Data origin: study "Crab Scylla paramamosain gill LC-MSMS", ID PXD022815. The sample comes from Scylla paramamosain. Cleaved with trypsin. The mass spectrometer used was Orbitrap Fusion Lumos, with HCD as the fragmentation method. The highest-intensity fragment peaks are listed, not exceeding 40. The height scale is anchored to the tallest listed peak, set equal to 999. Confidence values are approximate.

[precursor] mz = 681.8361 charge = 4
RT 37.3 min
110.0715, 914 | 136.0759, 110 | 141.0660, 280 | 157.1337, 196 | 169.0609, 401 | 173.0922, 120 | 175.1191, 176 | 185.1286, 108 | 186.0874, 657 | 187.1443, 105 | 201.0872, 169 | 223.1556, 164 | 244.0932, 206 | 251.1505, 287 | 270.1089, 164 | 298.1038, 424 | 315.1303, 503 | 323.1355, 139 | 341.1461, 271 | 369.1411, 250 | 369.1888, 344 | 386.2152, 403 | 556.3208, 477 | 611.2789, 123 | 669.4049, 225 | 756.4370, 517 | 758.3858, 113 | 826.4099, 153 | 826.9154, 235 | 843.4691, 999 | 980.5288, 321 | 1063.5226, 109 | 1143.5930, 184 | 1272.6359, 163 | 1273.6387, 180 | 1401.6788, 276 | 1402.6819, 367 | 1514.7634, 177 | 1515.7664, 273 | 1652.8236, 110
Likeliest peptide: ANEALTSGSELHLEEYHSSLGLPNR
Match confidence: firm, 99%
Runners-up: none
Modified residues: none | Theoretical neutral mass: 2723.3151 Da | Intensity explained: 88% | Backbone bonds with an ion: 14 of 24
Labelled peaks:
110.0715, 914 <imm. H> | 136.0759, 110 <imm. Y> | 141.0660, 280 <?> | 157.1337, 196 <int(AL-CO)> | 169.0609, 401 <b2-NH3> | 173.0922, 120 <int(EA-CO)> | 175.1191, 176 <y1> | 185.1286, 108 <int(AL)> | 186.0874, 657 <b2> | 187.1443, 105 <?> | 201.0872, 169 <int(EA)> | 223.1556, 164 <int(LH-CO)> | 244.0932, 206 <int(NE)> | 251.1505, 287 <int(LH)> | 270.1089, 164 <?> | 298.1038, 424 <b3-NH3> | 315.1303, 503 <b3> | 323.1355, 139 <?> | 341.1461, 271 <?> | 369.1411, 250 <b4-NH3> | 369.1888, 344 <y3-NH3> | 386.2152, 403 <y3> | 556.3208, 477 <y5> | 611.2789, 123 <?> | 669.4049, 225 <y6> | 756.4370, 517 <y7> | 758.3858, 113 <?> | 826.4099, 153 <y14(2+)> | 826.9154, 235 <y14(2+) iso1> | 843.4691, 999 <y8> | 980.5288, 321 <y9> | 1063.5226, 109 <?> | 1143.5930, 184 <y10> | 1272.6359, 163 <y11> | 1273.6387, 180 <y11 iso1> | 1401.6788, 276 <y12> | 1402.6819, 367 <y12 iso1> | 1514.7634, 177 <y13> | 1515.7664, 273 <y13 iso1> | 1652.8236, 110 <?>